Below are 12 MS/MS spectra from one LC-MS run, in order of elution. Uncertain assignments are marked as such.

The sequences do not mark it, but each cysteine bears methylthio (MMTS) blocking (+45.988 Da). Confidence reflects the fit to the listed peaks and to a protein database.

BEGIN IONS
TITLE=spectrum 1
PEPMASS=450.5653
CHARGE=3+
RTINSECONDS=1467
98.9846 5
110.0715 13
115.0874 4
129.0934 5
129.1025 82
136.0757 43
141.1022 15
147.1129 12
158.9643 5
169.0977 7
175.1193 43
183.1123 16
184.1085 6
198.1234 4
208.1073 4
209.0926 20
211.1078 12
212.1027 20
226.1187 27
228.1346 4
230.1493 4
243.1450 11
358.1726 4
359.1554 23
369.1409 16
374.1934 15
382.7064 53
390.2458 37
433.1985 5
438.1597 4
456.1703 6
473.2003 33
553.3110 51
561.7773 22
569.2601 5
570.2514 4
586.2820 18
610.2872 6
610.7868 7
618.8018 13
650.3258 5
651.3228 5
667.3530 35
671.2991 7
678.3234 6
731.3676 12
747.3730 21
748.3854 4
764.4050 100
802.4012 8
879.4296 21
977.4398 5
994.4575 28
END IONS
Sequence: INKDDPNYSKR (0.99)
Calculated mass: 1348.6735 Da
Precursor error: +0.4 ppm
Explained intensity: 68%
Bonds covered: 9 of 10
Neutral mass: 1348.674 Da
Peak identities:
imm(Y): 136.08
y1: 175.12
int(PN-CO): 184.11
b2-NH3: 211.11
int(PN): 212.10
b2: 228.13
int(NK): 243.15
int(NKD): 358.17
int(KDD): 359.16
y6-NH3 2+: 374.19
y6 2+: 382.71
y3: 390.25
int(NKDD): 473.20
y4: 553.31
y9 2+: 561.78
b5-NH3: 569.26
b5: 586.28
y10-NH3 2+: 610.29
y10-NH3 2+ isotope: 610.79
y10 2+: 618.80
y5-NH3: 650.33
y5: 667.35
y6-NH3: 747.37
y6: 764.41
y7: 879.43
y8-NH3: 977.44
y8: 994.46

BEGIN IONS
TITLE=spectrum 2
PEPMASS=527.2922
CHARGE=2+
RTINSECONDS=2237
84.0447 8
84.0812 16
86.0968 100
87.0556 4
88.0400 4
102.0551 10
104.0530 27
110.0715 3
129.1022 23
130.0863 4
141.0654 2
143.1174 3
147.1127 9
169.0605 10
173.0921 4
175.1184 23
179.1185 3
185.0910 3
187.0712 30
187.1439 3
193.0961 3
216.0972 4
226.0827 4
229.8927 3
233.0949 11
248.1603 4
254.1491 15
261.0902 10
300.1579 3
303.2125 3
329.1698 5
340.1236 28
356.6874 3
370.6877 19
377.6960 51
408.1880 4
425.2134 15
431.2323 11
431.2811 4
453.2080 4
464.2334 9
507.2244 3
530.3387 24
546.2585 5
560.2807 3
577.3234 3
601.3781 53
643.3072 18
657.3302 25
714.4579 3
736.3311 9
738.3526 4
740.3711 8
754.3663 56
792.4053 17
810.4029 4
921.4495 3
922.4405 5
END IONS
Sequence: [-17.0265]-QNNIAVQKR (0.99)
Calculated mass: 1052.5727 Da
Precursor error: -2.7 ppm
Explained intensity: 40%
Bonds covered: 6 of 8
Neutral mass: 1052.570 Da
Peak identities:
a1: 84.04
imm(K-NH3): 84.08
imm(L/I): 86.10
imm(N): 87.06
y1: 175.12
b2: 226.08
y2: 303.21
b3: 340.12
a4: 425.21
b8-H2O 2+: 431.23
b4: 453.21
y4: 530.34
y5: 601.38
y6: 714.46

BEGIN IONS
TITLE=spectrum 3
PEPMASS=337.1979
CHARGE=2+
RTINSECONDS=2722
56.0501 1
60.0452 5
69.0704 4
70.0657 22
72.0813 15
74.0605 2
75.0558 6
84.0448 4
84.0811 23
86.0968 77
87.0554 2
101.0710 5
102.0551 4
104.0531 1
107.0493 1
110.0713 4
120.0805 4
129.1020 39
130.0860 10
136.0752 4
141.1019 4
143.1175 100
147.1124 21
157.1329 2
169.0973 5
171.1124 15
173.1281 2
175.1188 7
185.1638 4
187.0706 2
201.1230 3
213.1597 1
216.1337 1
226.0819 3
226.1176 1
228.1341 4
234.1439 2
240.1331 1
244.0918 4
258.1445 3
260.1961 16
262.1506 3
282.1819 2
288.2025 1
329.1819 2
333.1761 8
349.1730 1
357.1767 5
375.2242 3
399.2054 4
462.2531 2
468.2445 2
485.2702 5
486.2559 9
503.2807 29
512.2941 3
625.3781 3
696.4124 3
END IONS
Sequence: GIGLGEK (0.70)
Neutral mass: 672.381 Da
Peak identities:
imm(E-H2O): 84.04
imm(K-NH3): 84.08
imm(L/I): 86.10
imm(E): 102.06
y1-H2O: 129.10
y1-NH3: 130.09
a2: 143.12
y1: 147.11
b2: 171.11
int(GE): 187.07
b3: 228.13
y2-H2O: 258.14
y3: 333.18
int(GLGE): 357.18
y5-H2O: 485.27
y5-NH3: 486.26
y5: 503.28

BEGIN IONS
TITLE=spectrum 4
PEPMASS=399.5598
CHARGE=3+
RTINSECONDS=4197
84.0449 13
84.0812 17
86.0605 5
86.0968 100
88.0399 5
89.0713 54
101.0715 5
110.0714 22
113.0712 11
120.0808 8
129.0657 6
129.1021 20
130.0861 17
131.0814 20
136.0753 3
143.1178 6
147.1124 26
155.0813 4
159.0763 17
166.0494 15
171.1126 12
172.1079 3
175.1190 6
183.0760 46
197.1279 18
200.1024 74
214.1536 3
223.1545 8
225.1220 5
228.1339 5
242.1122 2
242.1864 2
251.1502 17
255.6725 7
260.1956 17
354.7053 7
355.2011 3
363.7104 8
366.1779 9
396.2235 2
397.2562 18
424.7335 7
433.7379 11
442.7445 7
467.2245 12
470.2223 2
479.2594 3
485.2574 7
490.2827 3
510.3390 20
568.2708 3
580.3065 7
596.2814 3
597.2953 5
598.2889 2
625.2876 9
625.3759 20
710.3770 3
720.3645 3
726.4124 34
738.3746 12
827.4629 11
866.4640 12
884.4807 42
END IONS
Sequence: AQIGTTDLHIK (0.99)
Calculated mass: 1195.6561 Da
Precursor error: +1.2 ppm
Explained intensity: 73%
Bonds covered: 8 of 10
Neutral mass: 1195.658 Da
Peak identities:
imm(Q-NH3): 84.04
imm(K-NH3): 84.08
imm(L/I): 86.10
imm(D): 88.04
imm(Q): 101.07
imm(H): 110.07
y1-H2O: 129.10
y1-NH3: 130.09
int(GT-CO): 131.08
int(IG-CO): 143.12
y1: 147.11
int(GT): 159.08
int(IG): 171.11
a2: 172.11
b2-NH3: 183.08
b2: 200.10
int(LH-CO): 223.15
y2-H2O: 242.19
int(LH): 251.15
y4 2+: 255.67
y2: 260.20
y6-H2O 2+: 354.71
y6 2+: 363.71
int(DLH): 366.18
y3: 397.26
y8-H2O 2+: 433.74
y8 2+: 442.74
int(TDLH): 467.22
int(DLHI): 479.26
y9-H2O 2+: 490.28
y4: 510.34
y6: 726.41
y7: 827.46
y8-H2O: 866.46
y8: 884.48

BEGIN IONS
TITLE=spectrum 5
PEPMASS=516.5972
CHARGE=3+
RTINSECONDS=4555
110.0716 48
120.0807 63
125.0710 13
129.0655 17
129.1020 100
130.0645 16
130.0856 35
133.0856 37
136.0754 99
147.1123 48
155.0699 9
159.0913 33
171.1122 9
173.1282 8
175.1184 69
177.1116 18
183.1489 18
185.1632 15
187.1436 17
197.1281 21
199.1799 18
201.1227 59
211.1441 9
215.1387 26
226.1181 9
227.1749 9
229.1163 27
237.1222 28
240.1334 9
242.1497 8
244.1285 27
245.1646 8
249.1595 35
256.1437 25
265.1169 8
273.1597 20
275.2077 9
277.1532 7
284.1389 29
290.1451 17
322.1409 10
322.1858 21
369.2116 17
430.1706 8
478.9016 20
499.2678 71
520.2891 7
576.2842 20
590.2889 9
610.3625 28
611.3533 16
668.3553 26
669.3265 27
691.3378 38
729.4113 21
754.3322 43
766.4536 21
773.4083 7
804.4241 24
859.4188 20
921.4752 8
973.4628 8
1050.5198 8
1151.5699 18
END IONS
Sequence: LPWTEEEM[+15.9949]IQKK (0.90)
Calculated mass: 1546.7701 Da
Precursor error: -0.2 ppm
Explained intensity: 22%
Bonds covered: 7 of 11
Neutral mass: 1546.770 Da
Peak identities:
y1-H2O: 129.10
y1-NH3: 130.09
y1: 147.11
imm(W): 159.09
a2: 183.15
b2: 211.14
y2: 275.21
y11 3+: 478.90
y9 2+: 576.28
y10 2+: 669.33
y7: 921.48
y8: 1050.52
y9: 1151.57

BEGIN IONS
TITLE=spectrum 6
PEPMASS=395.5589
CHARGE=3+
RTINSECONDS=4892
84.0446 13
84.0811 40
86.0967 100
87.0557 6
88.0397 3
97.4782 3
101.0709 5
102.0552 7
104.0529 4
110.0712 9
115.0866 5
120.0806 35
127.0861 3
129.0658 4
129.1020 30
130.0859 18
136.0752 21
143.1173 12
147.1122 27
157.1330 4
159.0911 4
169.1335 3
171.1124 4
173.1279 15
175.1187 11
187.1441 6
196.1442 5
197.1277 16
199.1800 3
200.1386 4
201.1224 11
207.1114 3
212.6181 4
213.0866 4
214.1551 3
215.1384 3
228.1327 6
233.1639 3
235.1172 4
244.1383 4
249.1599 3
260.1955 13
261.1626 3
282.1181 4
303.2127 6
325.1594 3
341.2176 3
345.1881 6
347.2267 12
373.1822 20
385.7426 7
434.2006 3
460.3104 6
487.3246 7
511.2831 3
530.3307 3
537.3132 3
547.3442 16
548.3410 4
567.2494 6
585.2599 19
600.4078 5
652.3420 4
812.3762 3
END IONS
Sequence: RSEPDLNILK (0.99)
Calculated mass: 1183.6561 Da
Precursor error: -1.0 ppm
Explained intensity: 53%
Bonds covered: 7 of 9
Neutral mass: 1183.655 Da
Peak identities:
imm(E-H2O): 84.04
imm(K-NH3): 84.08
imm(L/I): 86.10
imm(N): 87.06
imm(D): 88.04
imm(E): 102.06
y1-H2O: 129.10
y1-NH3: 130.09
y1: 147.11
y3 2+: 187.14
b2: 244.14
y2: 260.20
int(LNI): 341.22
a3: 345.19
b3: 373.18
y4: 487.32
b5-H2O: 567.25
b5: 585.26
y5: 600.41
b7: 812.38

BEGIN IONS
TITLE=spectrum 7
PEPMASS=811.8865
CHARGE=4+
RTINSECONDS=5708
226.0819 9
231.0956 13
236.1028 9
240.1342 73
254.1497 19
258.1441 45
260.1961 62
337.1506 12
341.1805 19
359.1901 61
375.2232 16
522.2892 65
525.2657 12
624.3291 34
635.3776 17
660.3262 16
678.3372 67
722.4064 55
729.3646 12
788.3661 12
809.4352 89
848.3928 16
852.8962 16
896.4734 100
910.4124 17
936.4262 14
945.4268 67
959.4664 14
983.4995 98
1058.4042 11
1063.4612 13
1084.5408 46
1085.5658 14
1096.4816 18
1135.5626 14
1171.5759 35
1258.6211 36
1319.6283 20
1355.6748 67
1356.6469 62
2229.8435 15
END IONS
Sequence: EKTPSVSETKTEEEENAPSSTSSSSIFDIK (0.99)
Calculated mass: 3243.5154 Da
Precursor error: +0.5 ppm
Explained intensity: 81%
Bonds covered: 18 of 29
Neutral mass: 3243.517 Da
Peak identities:
int(ET): 231.10
b2-H2O: 240.13
b2: 258.14
y2: 260.20
b3-H2O: 341.18
b3: 359.19
y3: 375.22
y4: 522.29
b5-H2O: 525.27
b6-H2O: 624.33
y5: 635.38
y13 2+: 678.34
y6: 722.41
b7: 729.36
b14 2+: 788.37
y7: 809.44
b15 2+: 852.90
y8: 896.47
b17-H2O 2+: 936.43
b17 2+: 945.43
b9: 959.47
y9: 983.50
y10: 1084.54
y11: 1171.58
y12: 1258.62
y13: 1355.67

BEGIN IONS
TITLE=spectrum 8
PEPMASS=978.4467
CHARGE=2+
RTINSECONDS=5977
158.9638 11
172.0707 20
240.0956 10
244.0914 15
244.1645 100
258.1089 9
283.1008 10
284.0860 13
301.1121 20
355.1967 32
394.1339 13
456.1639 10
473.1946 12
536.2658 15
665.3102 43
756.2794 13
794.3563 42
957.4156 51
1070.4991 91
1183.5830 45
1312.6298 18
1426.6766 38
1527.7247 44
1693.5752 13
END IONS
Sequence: GNEQTNEILYEEYEPK (0.99)
Calculated mass: 1954.8796 Da
Precursor error: -0.4 ppm
Explained intensity: 93%
Bonds covered: 12 of 15
Neutral mass: 1954.879 Da
Peak identities:
b2: 172.07
int(EQ-H2O): 240.10
int(NE): 244.09
y2: 244.16
int(EQ): 258.11
b3-H2O: 283.10
b3-NH3: 284.09
b3: 301.11
y3-H2O: 355.20
int(NEQT): 473.19
y4: 536.27
y5: 665.31
b7-NH3: 756.28
y6: 794.36
y7: 957.42
y8: 1070.50
y9: 1183.58
y10: 1312.63
y11: 1426.68
y12: 1527.72

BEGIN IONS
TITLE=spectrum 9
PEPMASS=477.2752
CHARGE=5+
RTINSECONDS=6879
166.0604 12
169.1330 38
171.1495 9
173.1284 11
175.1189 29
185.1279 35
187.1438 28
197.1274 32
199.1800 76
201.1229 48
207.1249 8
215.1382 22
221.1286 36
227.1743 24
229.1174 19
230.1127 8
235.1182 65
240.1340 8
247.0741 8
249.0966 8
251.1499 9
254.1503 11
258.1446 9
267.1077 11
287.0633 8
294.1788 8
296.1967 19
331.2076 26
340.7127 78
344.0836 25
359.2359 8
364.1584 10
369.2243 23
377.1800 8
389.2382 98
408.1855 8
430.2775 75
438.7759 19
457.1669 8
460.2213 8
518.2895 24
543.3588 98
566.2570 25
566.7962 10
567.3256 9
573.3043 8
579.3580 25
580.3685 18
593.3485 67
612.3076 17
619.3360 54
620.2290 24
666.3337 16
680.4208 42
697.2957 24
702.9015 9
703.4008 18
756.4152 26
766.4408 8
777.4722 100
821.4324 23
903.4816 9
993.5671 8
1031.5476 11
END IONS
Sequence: LIEHEKIDLNTTVVPHIVVGR (0.90)
Calculated mass: 2381.3431 Da
Precursor error: -1.5 ppm
Explained intensity: 57%
Bonds covered: 8 of 20
Neutral mass: 2381.340 Da
Peak identities:
int(VP-CO): 169.13
int(TV-CO): 173.13
y1: 175.12
int(VP): 197.13
a2: 199.18
int(TV): 201.12
y4-NH3 2+: 207.12
b2: 227.17
int(ID): 229.12
int(PH): 235.12
int(EK-H2O): 240.13
int(EH-H2O): 249.10
int(HI): 251.15
int(EK): 258.14
int(EH): 267.11
int(VVP): 296.20
y3: 331.21
y6 2+: 340.71
y7 2+: 389.24
y4: 430.28
y8 2+: 438.78
y5: 543.36
y6: 680.42
y7: 777.47

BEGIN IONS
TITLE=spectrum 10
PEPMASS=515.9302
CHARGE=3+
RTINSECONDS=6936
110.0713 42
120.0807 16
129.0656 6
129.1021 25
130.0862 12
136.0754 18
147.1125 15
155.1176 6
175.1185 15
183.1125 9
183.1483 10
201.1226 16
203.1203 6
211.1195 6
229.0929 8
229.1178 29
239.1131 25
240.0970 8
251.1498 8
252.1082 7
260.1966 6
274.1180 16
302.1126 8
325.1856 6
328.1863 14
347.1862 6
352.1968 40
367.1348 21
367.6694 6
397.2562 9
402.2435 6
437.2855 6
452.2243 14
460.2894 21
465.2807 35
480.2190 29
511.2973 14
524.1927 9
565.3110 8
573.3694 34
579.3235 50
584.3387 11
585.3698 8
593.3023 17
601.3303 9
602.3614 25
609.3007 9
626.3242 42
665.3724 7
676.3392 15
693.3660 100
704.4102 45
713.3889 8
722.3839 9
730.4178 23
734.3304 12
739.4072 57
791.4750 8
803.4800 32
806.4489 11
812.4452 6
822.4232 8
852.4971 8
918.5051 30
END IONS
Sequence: KNDLILDPINCNK (0.90)
Calculated mass: 1544.7691 Da
Precursor error: -0.2 ppm
Explained intensity: 8%
Bonds covered: 4 of 12
Neutral mass: 1544.769 Da
Peak identities:
y1-H2O: 129.10
y1-NH3: 130.09
y1: 147.11
y6 2+: 367.67
y4: 524.19
b5: 584.34
y6: 734.33
b7: 812.45

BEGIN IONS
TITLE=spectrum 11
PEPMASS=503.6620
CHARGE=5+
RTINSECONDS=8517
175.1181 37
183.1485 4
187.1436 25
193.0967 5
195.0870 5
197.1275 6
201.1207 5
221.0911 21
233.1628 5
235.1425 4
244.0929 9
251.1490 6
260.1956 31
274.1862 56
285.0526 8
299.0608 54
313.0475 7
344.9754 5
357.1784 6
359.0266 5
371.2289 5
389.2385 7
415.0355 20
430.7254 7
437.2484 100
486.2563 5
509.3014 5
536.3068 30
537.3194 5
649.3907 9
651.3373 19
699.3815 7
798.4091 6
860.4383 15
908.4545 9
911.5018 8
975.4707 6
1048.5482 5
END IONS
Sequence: YGNEEALVKDPIHHLFDVYVR (0.90)
Calculated mass: 2513.2703 Da
Precursor error: +1.3 ppm
Explained intensity: 48%
Bonds covered: 8 of 20
Neutral mass: 2513.274 Da
Peak identities:
y1: 175.12
a2: 193.10
b2: 221.09
int(NE): 244.09
int(IH): 251.15
y2: 274.19
y3: 437.25
y5: 651.34
y6: 798.41
y7: 911.50
y8: 1048.55

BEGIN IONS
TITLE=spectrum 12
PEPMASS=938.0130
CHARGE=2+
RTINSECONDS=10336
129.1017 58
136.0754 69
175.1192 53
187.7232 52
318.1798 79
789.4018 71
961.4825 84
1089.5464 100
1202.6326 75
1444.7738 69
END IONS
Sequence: IFGLELIQTALEISGDR (0.90)
Calculated mass: 1874.0149 Da
Precursor error: -1.9 ppm
Explained intensity: 75%
Bonds covered: 7 of 16
Neutral mass: 1874.011 Da
Peak identities:
y1: 175.12
b3: 318.18
y7: 789.40
y9: 961.48
y10: 1089.55
y11: 1202.63
y13: 1444.77

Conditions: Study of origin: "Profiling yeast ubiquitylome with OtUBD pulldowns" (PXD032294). The sample comes from Saccharomyces cerevisiae. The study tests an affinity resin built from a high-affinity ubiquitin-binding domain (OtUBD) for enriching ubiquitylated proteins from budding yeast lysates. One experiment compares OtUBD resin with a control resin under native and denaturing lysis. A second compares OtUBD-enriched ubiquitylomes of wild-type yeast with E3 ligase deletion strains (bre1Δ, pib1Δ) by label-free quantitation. Yeast grown in YPD to mid-log phase and lysed by cryogrinding with NEM. Lysate was native or urea-denatured, then pulled down with OtUBD or control resin and eluted with glycine pH 2.5. Proteins were MMTS-alkylated, trypsin-digested and analysed by LC-MS/MS on a Q Exactive. Recorded for this sample: material: whole cell lysate, affinity pulldown eluate; medium: YPD; time: mid-exponential phase. Proteolysis was carried out with trypsin. Note that the instrument was Q Exactive.